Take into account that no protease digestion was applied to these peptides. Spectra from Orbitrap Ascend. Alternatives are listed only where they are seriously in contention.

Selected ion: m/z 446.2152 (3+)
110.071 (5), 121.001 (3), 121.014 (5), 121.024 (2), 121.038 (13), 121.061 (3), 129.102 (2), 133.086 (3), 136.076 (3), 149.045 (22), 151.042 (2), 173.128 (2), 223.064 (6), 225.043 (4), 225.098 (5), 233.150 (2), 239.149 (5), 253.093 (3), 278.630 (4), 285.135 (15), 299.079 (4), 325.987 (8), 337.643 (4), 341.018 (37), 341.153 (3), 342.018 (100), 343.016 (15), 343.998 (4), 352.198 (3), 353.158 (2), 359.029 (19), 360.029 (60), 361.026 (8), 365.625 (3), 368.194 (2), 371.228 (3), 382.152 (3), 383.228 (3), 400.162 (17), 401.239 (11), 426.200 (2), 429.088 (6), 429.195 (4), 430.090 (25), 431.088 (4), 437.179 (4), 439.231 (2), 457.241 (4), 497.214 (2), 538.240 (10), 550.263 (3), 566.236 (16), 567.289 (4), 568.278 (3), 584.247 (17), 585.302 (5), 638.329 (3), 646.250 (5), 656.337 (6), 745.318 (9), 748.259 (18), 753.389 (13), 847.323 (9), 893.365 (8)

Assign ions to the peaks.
{"y2 +TL": 233.150, "y4 +SH": 457.241, "y5 +Q": 585.302, "y6 +A": 656.337, "y7 +P": 753.389, "b2 +FH": 285.135, "b3 +D": 400.162, "b4 +P": 497.214, "b5 +S": 584.247, "b6++ +P": 341.153, "y3-H2O": 352.198, "y4-H2O": 439.231, "y5-H2O": 567.289, "y5-NH3": 568.278, "y6-H2O": 638.329, "y7-H2O++": 368.194, "b3-H2O": 382.152, "b5-H2O": 566.236, "internal QSH": 353.158, "internal HDPS": 437.179, "imm(H)": 110.071}

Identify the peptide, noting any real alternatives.
FHDPSPAQSHTL (confidence 99%)

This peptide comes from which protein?
Neuroepithelial cell-transforming gene 1 protein (NET1, Q7Z628), residues 470 to 481.